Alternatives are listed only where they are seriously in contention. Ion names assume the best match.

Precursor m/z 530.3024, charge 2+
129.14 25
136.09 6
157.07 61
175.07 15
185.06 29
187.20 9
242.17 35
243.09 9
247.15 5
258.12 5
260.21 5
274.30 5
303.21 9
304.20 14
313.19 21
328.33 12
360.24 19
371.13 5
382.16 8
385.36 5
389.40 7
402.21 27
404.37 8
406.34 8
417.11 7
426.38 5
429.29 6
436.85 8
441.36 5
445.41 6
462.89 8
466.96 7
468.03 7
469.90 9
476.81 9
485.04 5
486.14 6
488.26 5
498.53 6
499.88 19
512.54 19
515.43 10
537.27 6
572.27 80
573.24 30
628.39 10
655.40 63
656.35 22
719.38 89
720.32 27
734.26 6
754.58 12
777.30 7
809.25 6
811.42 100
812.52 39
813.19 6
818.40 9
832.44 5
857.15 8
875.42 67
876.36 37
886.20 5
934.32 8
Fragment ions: y1+ +R (175.07) | y2+ +Q (303.21) | y3+ +V (402.21) | y4+ +L (515.43) | y5+ +G (572.27) | y6+ +M[Oxidation] (719.38) | y6++ (360.24) | y7+ +V (818.40) | y8+ +G (875.42) | b2+ +AL (185.06) | b3+ +G (242.17) | b5+ +VM[Oxidation] (488.26) | a2+ (157.07) | a4+ (313.19) | y5+ isotope (573.24) | y6+ isotope (720.32) | y8+ isotope (876.36)
Putative peptide: ALGVM[Oxidation]GLVQR (confidence 0.99)
PTMs: oxidation on M5
Formula: C45H82N14O13S
Mass error: -0.4 ppm
Intensity explained: 50%
Neutral mass: 1058.590 Da
Stretches of unproven order: A1-L2

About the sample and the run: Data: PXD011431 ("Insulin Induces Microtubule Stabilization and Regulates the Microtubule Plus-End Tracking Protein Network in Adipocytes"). The study's record names Rattus norvegicus and Mus musculus. Fragment tolerance: 0.5 m/z.